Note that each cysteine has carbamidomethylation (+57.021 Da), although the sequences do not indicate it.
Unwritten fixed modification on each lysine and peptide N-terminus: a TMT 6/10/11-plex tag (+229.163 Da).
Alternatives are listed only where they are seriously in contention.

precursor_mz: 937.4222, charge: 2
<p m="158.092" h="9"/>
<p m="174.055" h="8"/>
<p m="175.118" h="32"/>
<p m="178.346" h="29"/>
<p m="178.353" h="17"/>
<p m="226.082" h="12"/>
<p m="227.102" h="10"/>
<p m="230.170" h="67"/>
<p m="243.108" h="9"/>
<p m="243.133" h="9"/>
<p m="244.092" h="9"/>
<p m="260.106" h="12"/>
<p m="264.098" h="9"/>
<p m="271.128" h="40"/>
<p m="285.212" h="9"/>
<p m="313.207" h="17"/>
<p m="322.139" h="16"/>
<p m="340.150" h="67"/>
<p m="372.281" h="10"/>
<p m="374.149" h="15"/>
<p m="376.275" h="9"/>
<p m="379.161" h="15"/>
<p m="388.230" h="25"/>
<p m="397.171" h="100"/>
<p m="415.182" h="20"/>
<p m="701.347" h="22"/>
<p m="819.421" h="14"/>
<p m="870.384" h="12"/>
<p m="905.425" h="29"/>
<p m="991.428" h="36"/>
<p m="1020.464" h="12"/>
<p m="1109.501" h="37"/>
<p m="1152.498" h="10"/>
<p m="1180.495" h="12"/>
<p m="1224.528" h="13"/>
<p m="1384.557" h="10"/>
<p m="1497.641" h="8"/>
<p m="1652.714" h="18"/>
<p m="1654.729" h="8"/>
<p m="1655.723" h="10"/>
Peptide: M[+15.9949]LCDTW[+31.9898]CIEAAAR 0.85
Modifications: oxidation on M1 and dioxidation on W6
Elemental formula: C74[13C]4H125N20[15N]O26S3
Monoisotopic mass: 1872.8371 Da
Precursor error: -3.9 ppm
Matched intensity: 38%
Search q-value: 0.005
From protein: Very long-chain specific acyl-CoA dehydrogenase, mitochondrial (ACADVL, P49748)
Assignments: y1 = 175.118, y4 = 388.230, y9 = 1109.501, y10 = 1224.528, y11 = 1384.557, y12 = 1497.641, y1-17 = 158.092, y8-17 = 991.428, b4-64 = 701.347, b6-64 = 1020.464, b7-64 = 1180.495, prec-64^2+ = 905.425, intact tag = 230.170

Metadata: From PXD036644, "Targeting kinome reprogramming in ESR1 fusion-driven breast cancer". Species in the dataset: Homo sapiens and Mus musculus. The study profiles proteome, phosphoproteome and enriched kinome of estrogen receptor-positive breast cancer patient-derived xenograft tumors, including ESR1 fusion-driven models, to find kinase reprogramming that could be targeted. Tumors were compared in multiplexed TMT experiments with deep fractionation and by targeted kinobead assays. The peptides result from digestion with trypsin. Fragmentation by HCD; spectra measured on LTQ Orbitrap.